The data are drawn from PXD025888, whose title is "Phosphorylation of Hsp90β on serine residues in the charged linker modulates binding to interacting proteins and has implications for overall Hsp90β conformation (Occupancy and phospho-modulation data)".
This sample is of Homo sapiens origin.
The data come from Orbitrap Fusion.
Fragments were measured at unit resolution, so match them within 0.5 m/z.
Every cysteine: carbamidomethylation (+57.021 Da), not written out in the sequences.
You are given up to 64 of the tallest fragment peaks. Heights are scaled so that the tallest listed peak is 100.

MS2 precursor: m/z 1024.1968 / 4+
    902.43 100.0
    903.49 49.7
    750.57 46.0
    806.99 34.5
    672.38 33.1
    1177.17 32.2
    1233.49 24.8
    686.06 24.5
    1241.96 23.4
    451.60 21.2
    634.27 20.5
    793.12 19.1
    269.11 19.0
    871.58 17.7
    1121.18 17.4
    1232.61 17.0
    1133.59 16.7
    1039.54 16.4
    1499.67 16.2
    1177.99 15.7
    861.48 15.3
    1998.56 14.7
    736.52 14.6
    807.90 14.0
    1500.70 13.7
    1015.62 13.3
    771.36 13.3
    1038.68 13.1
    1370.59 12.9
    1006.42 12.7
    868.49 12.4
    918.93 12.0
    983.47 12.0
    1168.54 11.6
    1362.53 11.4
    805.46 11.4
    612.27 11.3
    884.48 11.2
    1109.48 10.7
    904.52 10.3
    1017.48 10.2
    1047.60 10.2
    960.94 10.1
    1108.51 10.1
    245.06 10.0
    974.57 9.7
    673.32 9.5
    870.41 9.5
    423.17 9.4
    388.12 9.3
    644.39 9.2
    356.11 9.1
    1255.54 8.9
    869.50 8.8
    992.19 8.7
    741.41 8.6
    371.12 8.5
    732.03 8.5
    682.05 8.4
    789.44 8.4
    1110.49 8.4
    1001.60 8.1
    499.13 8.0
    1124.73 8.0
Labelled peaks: y2 +HI = 269.11, y5 +DLD = 612.27, y7 +GK[Label:13C(6)15N(2)] = 805.46, y8 +P = 902.43, y9 +D = 1017.48, y11 +SE = 1233.49, y12++ +E = 682.05, y15++ +EDD = 861.48, y16++ +D = 918.93, y18++ +QE = 1047.60, y20++ +GD = 1133.59, y21++ +S = 1177.17, y22++ +E = 1241.96, b6 = 672.38, b8 +PV = 868.49, b11 +EEE = 1255.54, b12 +D = 1370.59, b12++ = 686.06, b13 +E = 1499.67, b13++ = 750.57, b14++ +L = 806.99, b15++ +E = 871.58, y8-H2O = 884.48, y22-H2O++ = 1232.61, b10-H2O = 1108.51, a6 = 644.39, a7 or b13-H2O++ = 741.41, y17++ or b26+++ = 983.47, b10-NH3 or y29+++ = 1109.48, y12 or y24++ = 1362.53, b6 isotope = 673.32, b8 isotope = 869.50, y8 isotope = 903.49, b13 isotope = 1500.70
Possible sequences: {"LK[Label:13C(6)15N(2)]DLGHPVEEEDELESGDQEDEDDESEDPGK[Label:13C(6)15N(2)]DLDHI": 0.99}
Precursor error: +1.0 ppm
Explained intensity: 65%
Bond coverage: 18 of 35
Protein match: General vesicular transport factor p115 (USO1, O60763)
Measured neutral mass: 4092.758 Da
Order not shown by the fragments: L1-H6, P7-V8, G17-D18, Q19-E20, E22-D24, S26-E27, G30-K31, D32-D34, H35-I36